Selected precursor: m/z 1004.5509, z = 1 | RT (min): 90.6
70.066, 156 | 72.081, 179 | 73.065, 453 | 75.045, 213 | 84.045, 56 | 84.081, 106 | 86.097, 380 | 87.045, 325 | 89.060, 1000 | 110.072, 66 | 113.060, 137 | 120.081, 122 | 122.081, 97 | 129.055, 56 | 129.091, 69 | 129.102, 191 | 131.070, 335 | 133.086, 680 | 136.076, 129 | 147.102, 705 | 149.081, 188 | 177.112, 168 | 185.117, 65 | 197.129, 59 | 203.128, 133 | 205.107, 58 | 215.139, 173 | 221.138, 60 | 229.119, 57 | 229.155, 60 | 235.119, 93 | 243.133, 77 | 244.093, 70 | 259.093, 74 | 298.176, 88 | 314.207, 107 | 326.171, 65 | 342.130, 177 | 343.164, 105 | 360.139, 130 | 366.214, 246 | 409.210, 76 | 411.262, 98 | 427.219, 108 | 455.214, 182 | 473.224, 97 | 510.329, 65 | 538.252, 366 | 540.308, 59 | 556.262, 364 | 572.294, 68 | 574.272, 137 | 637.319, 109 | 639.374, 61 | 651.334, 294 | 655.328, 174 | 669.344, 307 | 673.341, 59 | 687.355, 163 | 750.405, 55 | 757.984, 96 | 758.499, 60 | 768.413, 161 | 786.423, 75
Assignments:
- immonium V, 72.081
- immonium E-H2O, 84.045
- immonium L/I, 86.097
- b2, 259.093
- TLV internal, 314.207
- b3, 360.139
- b4-H2O, 455.214
- b4, 473.224
- b5-H2O, 556.262
- b5, 574.272
- b6-H2O, 669.344
- b6, 687.355
- b7-H2O, 768.413
- b7, 786.423
Possible identities: {"EETITLVSI": 0.99}
Theoretical neutral mass: 1003.5437 Da
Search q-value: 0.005
Source protein: Transmembrane protein 131 (TMEM131, Q92545)
Order not shown by the fragments: S8-I9

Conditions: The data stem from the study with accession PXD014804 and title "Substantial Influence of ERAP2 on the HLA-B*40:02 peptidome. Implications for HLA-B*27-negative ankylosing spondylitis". The sample analysed here came from Homo sapiens. Conditions of this sample: strain: HMy2.C1R transfected with HLA-B*40:02; material: B lymphoblastoid cells; extract: HLA class I-bound peptides (W6/32 immunoaffinity, acid elution). Sample preparation did not include digestion with a protease. The mass spectrometer used was Q Exactive, with HCD as the fragmentation method.